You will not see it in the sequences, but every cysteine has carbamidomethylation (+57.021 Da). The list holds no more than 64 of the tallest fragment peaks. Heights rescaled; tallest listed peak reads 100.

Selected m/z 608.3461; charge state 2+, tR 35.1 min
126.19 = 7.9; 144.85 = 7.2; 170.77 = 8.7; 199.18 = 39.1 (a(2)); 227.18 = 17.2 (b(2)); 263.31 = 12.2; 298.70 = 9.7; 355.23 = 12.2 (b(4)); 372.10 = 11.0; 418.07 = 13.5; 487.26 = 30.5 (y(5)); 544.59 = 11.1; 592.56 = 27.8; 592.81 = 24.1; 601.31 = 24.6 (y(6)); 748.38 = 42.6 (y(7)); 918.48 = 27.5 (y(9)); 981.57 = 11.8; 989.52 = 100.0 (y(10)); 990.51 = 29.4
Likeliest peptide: LIAGLFNPSAGR - 99%
Modifications: none; Calculated monoisotopic mass: 1214.6772 Da; Precursor mass error: +0.4 ppm; Intensity explained: 63%; Bond coverage: 6 of 11; Protein match: Lipoprotein-releasing system ATP-binding protein LolD (lolD, A0A0D8FTW8); Position in protein: 58-69; Species: Ferrimicrobium acidiphilum; Order not fixed by the main ion series: P8-R12

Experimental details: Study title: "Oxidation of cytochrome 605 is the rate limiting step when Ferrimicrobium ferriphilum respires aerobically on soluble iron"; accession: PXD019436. Taxonomy: Ferrimicrobium acidiphilum DSM 19497. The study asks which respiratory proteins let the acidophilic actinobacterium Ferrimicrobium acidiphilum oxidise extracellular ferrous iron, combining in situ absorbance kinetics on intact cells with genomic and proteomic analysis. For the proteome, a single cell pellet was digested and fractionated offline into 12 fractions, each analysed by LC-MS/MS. Digestion: trypsin. Instrument = Orbitrap Fusion; fragmentation = HCD.